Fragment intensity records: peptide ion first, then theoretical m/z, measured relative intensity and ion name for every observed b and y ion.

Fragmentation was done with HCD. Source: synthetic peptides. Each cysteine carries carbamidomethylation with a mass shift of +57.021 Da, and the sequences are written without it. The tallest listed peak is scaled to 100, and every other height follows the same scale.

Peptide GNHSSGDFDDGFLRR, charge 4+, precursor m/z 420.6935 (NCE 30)
172.072;1 [b2]
175.119;7 [y1]
222.656;1 [y3(2+)]
242.101;1 [b5(2+)]
270.612;1 [b6(2+)]
296.190;1 [y4(2+)]
309.131;5 [b3]
324.701;63 [y5(2+)]
328.125;7 [b7(2+)]
331.220;1 [y2]
342.510;7 [y8(3+)]
380.853;1 [y9(3+)]
382.214;62 [y6(2+)]
396.163;5 [b4]
401.659;2 [b8(2+)]
439.728;100 [y7(2+)]
444.304;1 [y3]
459.173;1 [b9(2+)]
483.195;4 [b5]
503.567;1 [y13(3+)]
513.262;66 [y8(2+)]
540.216;7 [b6]
541.582;1 [y14(3+)]
570.775;15 [y9(2+)]
599.286;11 [y10(2+)]
642.802;1 [y11(2+)]
648.394;1 [y5]
655.243;20 [b7]
686.318;1 [y12(2+)]
802.311;1 [b8]

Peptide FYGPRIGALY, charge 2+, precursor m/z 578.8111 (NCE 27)
182.081;70 [y1]
295.165;21 [y2]
311.139;17 [b2]
368.160;5 [b3]
431.732;5 [b8(2+)]
488.274;4 [b9(2+)]
734.398;3 [b6]
789.462;11 [y7]
791.420;5 [b7]
846.483;100 [y8]
862.457;48 [b8]
975.541;53 [b9]
1009.547;11 [y9]

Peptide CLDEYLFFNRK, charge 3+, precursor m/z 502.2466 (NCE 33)
147.113;100 [y1]
274.122;24 [b2]
282.666;10 [y4(2+)]
303.214;5 [y2]
356.200;24 [y5(2+)]
389.149;16 [b3]
412.742;12 [y6(2+)]
417.257;21 [y3]
494.274;21 [y7(2+)]
518.192;28 [b4]
558.795;12 [y8(2+)]
564.325;69 [y4]
616.309;41 [y9(2+)]
672.851;13 [y10(2+)]
681.255;11 [b5]
711.394;94 [y5]
824.478;34 [y6]
987.541;6 [y7]

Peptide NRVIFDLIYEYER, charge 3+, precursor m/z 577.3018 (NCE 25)
175.119;3 [y1]
271.151;1 [b2]
304.162;2 [y2]
370.220;1 [b3]
373.203;6 [b6(2+)]
380.169;15 [y5(2+)]
429.745;13 [b7(2+)]
436.711;5 [y6(2+)]
467.225;17 [y3]
483.304;6 [b4]
486.287;3 [b8(2+)]
567.819;1 [b9(2+)]
596.267;25 [y4]
630.372;3 [b5]
632.340;1 [b10(2+)]
745.399;31 [b6]
759.331;100 [y5]
858.483;71 [b7]
872.415;14 [y6]
971.567;26 [b8]
985.499;2 [y7]
1100.526;1 [y8]
1134.631;1 [b9]

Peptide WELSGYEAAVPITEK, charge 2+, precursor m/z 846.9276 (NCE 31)
147.113;3 [y1]
276.155;3 [y2]
316.129;44 [b2]
377.203;17 [y3]
429.213;6 [b3]
490.287;2 [y4]
516.245;2 [b4]
573.267;1 [b5]
587.340;100 [y5]
686.408;11 [y6]
736.330;2 [b6]
757.445;11 [y7]
828.483;16 [y8]
957.525;13 [y9]
1007.447;1 [b9]
1120.589;5 [y10]
1177.610;13 [y11]
1264.642;15 [y12]
1377.726;10 [y13]
1506.769;2 [y14]

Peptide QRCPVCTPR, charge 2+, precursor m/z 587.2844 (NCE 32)
175.119;43 [y1]
272.172;47 [y2]
285.167;38 [b2]
445.198;60 [b3]
445.205;60 [y7(2+)]
641.319;42 [b5]
729.371;100 [y6]
801.349;27 [b6]
889.402;69 [y7]
902.397;33 [b7]

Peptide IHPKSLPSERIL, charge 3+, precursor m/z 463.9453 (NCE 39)
132.102;3 [y1]
238.653;1 [b4(2+)]
245.186;2 [y2]
251.150;93 [b2]
282.169;5 [b5(2+)]
338.711;1 [b6(2+)]
348.203;1 [b3]
357.711;23 [y6(2+)]
401.287;19 [y3]
476.298;1 [b4]
521.816;5 [y9(2+)]
530.330;15 [y4]
563.330;4 [b5]
570.343;2 [y10(2+)]
573.325;1 [b10(2+)]
617.362;74 [y5]
629.867;2 [b11(2+)]
676.414;1 [b6]
714.414;100 [y6]
827.499;9 [y7]
914.531;38 [y8]
1042.625;7 [y9]
1139.678;2 [y10]

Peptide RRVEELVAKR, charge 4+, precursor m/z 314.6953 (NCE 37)
157.108;9 [b2(2+)]
175.119;51 [y1]
187.629;2 [y3(2+)]
206.643;3 [b3(2+)]
271.164;74 [b4(2+)]
303.214;20 [y2]
313.210;2 [b2]
335.685;100 [b5(2+)]
358.227;2 [y6(2+)]
374.251;51 [y3]
392.227;6 [b6(2+)]
412.278;2 [b3]
473.319;7 [y4]
541.320;4 [b4]
541.327;4 [b9(2+)]
670.363;4 [b5]
783.447;2 [b6]

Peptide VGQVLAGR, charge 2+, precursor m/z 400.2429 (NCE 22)
157.097;18 [b2]
175.119;7 [y1]
208.634;2 [y4(2+)]
232.140;16 [y2]
285.156;64 [b3]
303.178;40 [y3]
322.198;33 [y6(2+)]
350.709;9 [y7(2+)]
384.224;22 [b4]
416.262;100 [y4]
497.308;7 [b5]
515.330;78 [y5]
568.345;3 [b6]
643.389;20 [y6]
700.410;64 [y7]

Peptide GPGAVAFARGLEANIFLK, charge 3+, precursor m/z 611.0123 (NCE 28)
147.113;8 [y1]
155.081;19 [b2]
212.103;19 [b3]
260.197;11 [y2]
283.140;31 [b4]
382.208;18 [b5]
407.265;6 [y3]
414.230;1 [b9(2+)]
453.246;4 [b6]
499.283;1 [b11(2+)]
520.349;1 [y4]
563.804;1 [b12(2+)]
580.843;2 [y10(2+)]
599.322;3 [b13(2+)]
616.362;6 [y11(2+)]
634.392;1 [y5]
656.344;2 [b14(2+)]
671.351;1 [b8]
689.896;25 [y12(2+)]
705.429;3 [y6]
712.886;2 [b15(2+)]
725.414;100 [y13(2+)]
774.948;94 [y14(2+)]
810.467;20 [y15(2+)]
834.472;3 [y7]
838.978;97 [y16(2+)]
1004.578;2 [y9]

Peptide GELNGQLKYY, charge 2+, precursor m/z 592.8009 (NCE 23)
182.081;100 [y1]
187.071;37 [b2]
300.155;24 [b3]
345.145;86 [y2]
414.198;11 [b4]
420.732;6 [b8(2+)]
443.227;3 [y7(2+)]
471.220;4 [b5]
473.239;42 [y3]
499.769;54 [y8(2+)]
586.324;27 [y4]
599.278;9 [b6]
712.362;34 [b7]
714.382;9 [y5]
771.404;46 [y6]
840.457;42 [b8]
885.446;68 [y7]
998.531;31 [y8]
1003.521;87 [b9]